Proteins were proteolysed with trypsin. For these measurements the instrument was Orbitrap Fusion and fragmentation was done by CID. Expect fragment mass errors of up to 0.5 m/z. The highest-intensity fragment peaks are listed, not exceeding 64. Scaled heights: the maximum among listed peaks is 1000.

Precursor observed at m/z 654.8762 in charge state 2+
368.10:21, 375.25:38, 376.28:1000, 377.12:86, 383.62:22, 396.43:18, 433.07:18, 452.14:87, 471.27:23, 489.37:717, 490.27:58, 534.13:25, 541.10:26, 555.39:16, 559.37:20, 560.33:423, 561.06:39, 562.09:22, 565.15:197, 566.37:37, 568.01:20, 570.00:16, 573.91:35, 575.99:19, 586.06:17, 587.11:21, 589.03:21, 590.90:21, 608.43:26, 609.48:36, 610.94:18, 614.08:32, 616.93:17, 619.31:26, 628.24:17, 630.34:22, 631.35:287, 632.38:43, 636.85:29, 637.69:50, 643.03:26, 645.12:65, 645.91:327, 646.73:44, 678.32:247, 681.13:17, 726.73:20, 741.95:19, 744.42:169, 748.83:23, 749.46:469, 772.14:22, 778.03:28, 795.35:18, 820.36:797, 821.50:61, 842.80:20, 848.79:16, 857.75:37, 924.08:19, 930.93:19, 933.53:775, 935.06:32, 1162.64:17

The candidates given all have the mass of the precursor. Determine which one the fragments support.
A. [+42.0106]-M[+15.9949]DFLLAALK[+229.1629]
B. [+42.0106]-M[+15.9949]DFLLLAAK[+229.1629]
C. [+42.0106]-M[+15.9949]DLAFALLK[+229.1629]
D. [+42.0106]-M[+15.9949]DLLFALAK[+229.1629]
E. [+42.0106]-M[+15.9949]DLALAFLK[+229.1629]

A, namely [+42.0106]-M[+15.9949]DFLLAALK[+229.1629]. The b and y ion matches total 12 for A, 9 for B, 5 for C, 7 for D and 6 for E.

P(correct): 99%
Peaks accounted for:
y1+ +K[+229.1629]	376.28
y2+ +L	489.37
y3+ +A	560.33
y4+ +A	631.35
y5+ +L	744.42
y6+ +L	857.75
b3+ +[+42.0106]-M[+15.9949]DF	452.14
b4+ +L	565.15
b5+ +L	678.32
b6+ +A	749.46
b7+ +A	820.36
b8+ +L	933.53
y2-H2O+	471.27
p-H2O++	645.91
y1+ M+1	377.12
y2+ M+1	490.27
y4+ M+1	632.38
b7+ M+1	821.50